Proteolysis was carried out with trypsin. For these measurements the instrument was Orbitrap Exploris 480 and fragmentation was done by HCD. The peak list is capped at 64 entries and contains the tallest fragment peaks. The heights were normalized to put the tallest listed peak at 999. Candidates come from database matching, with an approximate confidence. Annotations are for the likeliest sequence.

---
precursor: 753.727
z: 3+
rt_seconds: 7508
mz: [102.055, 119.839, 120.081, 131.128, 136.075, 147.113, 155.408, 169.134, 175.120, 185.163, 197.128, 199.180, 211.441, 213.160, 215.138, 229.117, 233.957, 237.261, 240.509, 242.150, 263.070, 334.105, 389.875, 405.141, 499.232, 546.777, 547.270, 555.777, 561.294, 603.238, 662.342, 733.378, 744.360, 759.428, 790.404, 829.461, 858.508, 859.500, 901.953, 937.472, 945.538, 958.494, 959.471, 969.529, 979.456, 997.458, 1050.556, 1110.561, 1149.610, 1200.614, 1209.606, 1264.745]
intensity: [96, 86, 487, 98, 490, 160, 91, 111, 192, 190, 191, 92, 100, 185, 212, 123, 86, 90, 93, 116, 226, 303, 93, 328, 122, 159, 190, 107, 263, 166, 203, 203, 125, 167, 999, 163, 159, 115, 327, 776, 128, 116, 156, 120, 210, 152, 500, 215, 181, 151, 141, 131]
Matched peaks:
| m/z | ion |
|---|---|
| 120.081 | immonium F |
| 169.134 | internal PV-CO |
| 175.120 | y1 |
| 185.163 | internal LV-CO |
| 197.128 | internal PV |
| 213.160 | internal LV |
| 215.138 | internal TL |
| 229.117 | internal DL |
| 263.070 | b2 |
| 334.105 | b3 |
| 405.141 | b4 |
| 561.294 | y5 |
| 603.238 | b6 |
| 662.342 | y6 |
| 733.378 | y7 |
| 790.404 | y8 |
| 937.472 | y9 |
| 979.456 | b10-H2O |
| 997.458 | b10 |
| 1050.556 | y10 |
| 1110.561 | b11 |
| 1149.610 | y11 |
| 1209.606 | b12 |
Call: M(ox)DAAPTPPVTLVIFGATGDLTR
Probability correct: 0.99
Theoretical neutral mass: 2258.1617 Da
Intensity explained: 61%
Measured neutral mass: 2258.159 Da
Residues the ladder does not order: M1-D2, P5-T6, P7-T10, G18-T21